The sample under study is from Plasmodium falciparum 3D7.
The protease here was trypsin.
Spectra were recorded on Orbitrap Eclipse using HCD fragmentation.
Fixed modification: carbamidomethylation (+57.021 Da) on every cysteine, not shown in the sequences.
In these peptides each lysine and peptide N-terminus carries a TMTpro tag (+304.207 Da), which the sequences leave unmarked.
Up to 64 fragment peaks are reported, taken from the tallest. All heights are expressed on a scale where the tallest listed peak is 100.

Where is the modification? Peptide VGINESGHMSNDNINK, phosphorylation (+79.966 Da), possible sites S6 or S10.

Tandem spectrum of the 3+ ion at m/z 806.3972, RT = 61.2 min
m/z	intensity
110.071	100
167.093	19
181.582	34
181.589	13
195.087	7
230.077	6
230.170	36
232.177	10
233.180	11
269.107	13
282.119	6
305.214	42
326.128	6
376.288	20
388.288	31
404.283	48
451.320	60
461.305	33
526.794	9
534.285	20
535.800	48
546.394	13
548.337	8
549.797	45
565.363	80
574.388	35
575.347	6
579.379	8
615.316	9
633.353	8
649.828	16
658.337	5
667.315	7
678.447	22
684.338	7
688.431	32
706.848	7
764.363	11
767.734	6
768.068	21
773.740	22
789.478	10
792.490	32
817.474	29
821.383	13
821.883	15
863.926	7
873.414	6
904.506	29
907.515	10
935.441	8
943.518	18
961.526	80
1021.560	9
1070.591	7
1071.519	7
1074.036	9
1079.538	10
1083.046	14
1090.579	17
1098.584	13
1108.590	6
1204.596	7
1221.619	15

Looking at b8^2+ at 549.797, b6 at 904.506 and b7 at 961.526, the match is with S10, not with S6. S10 is the site: VGINESGHMS(ph)NDNINK.

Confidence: very high, 99%
Ions assigned: 110.071: imm. H, 167.093: internal-GH-CO, 195.087: internal-GH, 230.077: internal-ND, 269.107: internal-HM, 282.119: internal-SGH, 305.214: intact tag, 326.128: internal-GHM, 376.288: a1, 404.283: b1, 451.320: y1, 461.305: b2, 546.394: a3, 548.337: y2-NH3, 549.797: b8^2+, 565.363: y2, 574.388: b3, 615.316: b9^2+, 649.828: b10-H3PO4^2+, 678.447: y3, 688.431: b4, 706.848: b11-H3PO4^2+, 764.363: b12-H3PO4^2+, 773.740: p-H3PO4^3+, 789.478: a5, 792.490: y4, 817.474: b5, 821.383: b13-H3PO4^2+, 821.883: b13-H3PO4^2+ iso1, 873.414: y13-H3PO4^2+, 904.506: b6, 907.515: y5, 943.518: b7-H2O, 961.526: b7, 1021.560: y6, 1070.591: a8, 1090.579: y7-H3PO4, 1098.584: b8, 1221.619: y8-H3PO4